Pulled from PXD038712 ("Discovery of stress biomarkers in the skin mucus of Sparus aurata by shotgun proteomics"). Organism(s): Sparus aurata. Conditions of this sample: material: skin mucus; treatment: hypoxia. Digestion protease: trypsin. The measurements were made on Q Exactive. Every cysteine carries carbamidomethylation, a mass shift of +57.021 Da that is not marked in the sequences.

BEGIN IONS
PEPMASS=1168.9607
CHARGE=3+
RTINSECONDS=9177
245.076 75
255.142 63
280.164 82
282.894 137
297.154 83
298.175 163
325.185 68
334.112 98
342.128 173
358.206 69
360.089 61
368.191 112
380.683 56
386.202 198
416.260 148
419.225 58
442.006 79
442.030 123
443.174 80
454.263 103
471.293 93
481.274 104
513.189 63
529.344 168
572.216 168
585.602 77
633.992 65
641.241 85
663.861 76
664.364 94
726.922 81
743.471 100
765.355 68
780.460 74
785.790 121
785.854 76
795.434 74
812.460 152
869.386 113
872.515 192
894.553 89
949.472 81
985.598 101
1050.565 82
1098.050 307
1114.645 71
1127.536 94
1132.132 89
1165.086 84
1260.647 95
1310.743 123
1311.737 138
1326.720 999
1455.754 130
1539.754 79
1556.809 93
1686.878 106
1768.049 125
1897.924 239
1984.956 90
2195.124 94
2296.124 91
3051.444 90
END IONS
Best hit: SGLGALPLALFNGVPLSPDETEPDELETIILQR
Conf.: probable
Could also be: none close
Modifications: none
Formula: C157H254N38O52
Calculated monoisotopic mass: 3503.8399 Da
Precursor error: +5.8 ppm
Matched intensity: 61%
Backbone bonds with an ion: 14 of 32
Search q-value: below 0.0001
Protein's organism: Sparus aurata
Precursor neutral mass: 3503.860 Da
Order taken from the database: S1-A5, L6-A9, L10-V14, P15-L16, P18-E20, P23-D24, T28-I29, L31-R33
Ions assigned: 416.260 y3 +LQR; 529.344 y4 +I; 743.471 y6 +TI; 872.515 y7 +E; 985.598 y8 +L; 1114.645 y9 +E; 1326.720 y11 +PD; 663.861 y11^2+; 1455.754 y12 +E; 1556.809 y13 +T; 1897.924 y16 +PDE; 949.472 y16^2+; 1984.956 y17 +S; 2195.124 y19 +PL; 1098.050 y19^2+; 386.202 b5; 780.460 b9; 1310.743 b14; 297.154 b4-H2O; 368.191 b5-H2O; 481.274 b6-H2O; 358.206 a5; 245.076 internal-DE; 280.164 internal-PLS-H2O; 298.175 internal-PLS; 342.128 internal-PDE; 443.174 internal-PDET; 572.216 internal-PDETE; 664.364 y11^2+ isotope; 1311.737 b14 isotope